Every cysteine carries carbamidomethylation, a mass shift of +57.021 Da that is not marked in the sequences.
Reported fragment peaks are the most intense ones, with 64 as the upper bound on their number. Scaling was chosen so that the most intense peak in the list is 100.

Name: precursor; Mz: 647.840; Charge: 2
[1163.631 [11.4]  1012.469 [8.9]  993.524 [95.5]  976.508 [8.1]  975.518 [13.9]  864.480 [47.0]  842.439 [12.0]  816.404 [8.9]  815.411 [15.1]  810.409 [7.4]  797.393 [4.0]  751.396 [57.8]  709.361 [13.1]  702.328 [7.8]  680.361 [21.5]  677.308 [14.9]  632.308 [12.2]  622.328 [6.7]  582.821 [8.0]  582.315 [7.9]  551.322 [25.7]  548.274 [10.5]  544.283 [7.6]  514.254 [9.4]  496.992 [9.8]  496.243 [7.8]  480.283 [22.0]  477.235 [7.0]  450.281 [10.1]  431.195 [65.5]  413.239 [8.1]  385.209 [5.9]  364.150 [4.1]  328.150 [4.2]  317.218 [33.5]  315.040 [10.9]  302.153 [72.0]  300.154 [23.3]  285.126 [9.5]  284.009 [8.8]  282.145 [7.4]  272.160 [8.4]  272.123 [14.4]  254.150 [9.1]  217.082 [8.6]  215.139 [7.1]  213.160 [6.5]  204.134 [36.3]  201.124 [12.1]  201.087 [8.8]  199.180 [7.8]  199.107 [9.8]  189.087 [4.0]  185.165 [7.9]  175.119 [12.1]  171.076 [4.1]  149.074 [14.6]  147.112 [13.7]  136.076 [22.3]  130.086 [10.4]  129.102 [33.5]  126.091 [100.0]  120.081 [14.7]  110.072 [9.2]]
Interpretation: (+42.01)-MKEIAEAYLGK
Conf.: 65%
Next best: MK(+42.01)EIAEAYLGK 35%
Species: Homo sapiens | Measured neutral mass: 1293.665 Da
Annotated peaks (first sequence): 147.11 (y1), 204.13 (y2), 317.22 (y3), 480.28 (y4), 551.32 (y5), 680.36 (y6), 751.40 (y7), 864.48 (y8), 993.52 (y9), 302.15 (b2), 431.20 (b3), 544.28 (b4), 129.10 (y1-H2O), 130.09 (y1-NH3), 975.52 (y9-H2O), 976.51 (y9-NH3), 285.13 (b2-NH3), 797.39 (b7-H2O), 201.09 (internal AE), 272.12 (internal AEA), 364.15 (internal EAY), 385.21 (internal IAEA), 477.24 (internal EAYL), 136.08 (Imm-Y)

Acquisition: Organism: Homo sapiens. Protein cleavage by trypsin. Fragmentation type: HCD.